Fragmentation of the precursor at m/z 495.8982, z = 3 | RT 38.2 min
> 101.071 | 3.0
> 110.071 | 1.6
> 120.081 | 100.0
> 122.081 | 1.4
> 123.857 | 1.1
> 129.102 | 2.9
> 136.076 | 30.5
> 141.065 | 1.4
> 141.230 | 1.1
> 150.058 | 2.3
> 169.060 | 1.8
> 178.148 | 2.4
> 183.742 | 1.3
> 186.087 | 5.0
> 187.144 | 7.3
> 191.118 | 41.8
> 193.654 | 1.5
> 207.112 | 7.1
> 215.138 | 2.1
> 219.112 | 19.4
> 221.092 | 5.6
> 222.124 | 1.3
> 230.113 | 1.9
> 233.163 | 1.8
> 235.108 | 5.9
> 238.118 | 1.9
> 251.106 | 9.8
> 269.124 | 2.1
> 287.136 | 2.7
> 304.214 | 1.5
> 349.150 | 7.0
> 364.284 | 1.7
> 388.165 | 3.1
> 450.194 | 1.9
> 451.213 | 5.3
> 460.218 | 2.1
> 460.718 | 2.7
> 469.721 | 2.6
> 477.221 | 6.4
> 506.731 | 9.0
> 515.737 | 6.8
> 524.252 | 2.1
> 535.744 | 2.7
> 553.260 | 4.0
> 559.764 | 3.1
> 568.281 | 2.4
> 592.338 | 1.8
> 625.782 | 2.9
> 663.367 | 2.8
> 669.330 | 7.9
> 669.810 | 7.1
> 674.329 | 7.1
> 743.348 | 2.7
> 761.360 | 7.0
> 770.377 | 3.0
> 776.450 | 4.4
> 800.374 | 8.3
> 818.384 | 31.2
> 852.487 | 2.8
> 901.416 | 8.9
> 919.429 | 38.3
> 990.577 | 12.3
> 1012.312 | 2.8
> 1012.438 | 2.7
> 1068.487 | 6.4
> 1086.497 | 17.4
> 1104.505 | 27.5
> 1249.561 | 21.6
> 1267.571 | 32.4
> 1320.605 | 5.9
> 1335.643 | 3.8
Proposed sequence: FAYGQTGSGKTHTM [0.99]
Calculated monoisotopic mass: 1484.6718 Da
Error: +0.6 ppm
Matched intensity: 80%
Order not fixed by the main ion series: G9-T11
Assigned peaks: 101.071 Imm-Q | 110.071 Imm-H | 120.081 Imm-F | 136.076 Imm-Y | 150.058 y1+ | 186.087 internal-GQ | 191.118 a2+ | 207.112 internal-AY-CO | 219.112 b2+ | 221.092 internal-YG | 230.113 internal-QT | 235.108 internal-AY | 251.106 y2+ | 269.124 internal-GQT-H2O | 287.136 internal-GQT | 349.150 internal-YGQ | 388.165 y3+ | 451.213 y9-H2O++ | 460.218 y9++ | 515.737 y10-NH3++ | 524.252 y10++ | 625.782 y12-NH3++ | 669.810 y13++ | 674.329 y6+ | 743.348 y7-H2O+ | 761.360 y7+ | 800.374 y8-H2O+ | 818.384 y8+ | 901.416 y9-H2O+ | 919.429 y9+ | 1086.497 y11-H2O+ | 1104.505 y11+ | 1249.561 y12-H2O+ | 1267.571 y12+ | 1320.605 y13-H2O+

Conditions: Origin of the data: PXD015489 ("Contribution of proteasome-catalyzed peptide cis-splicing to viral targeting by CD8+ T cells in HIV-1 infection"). The material is from Homo sapiens. Sample details: strain: CD4.221 HLA-C*03:03 transfectant; material: B cell line cells; treatment: HIV-1 NL4-3 infection; extract: HLA class I-bound peptides (W6/32 immunoprecipitation). Undigested sample; no protease applied. The peptides were measured on Orbitrap Fusion Lumos.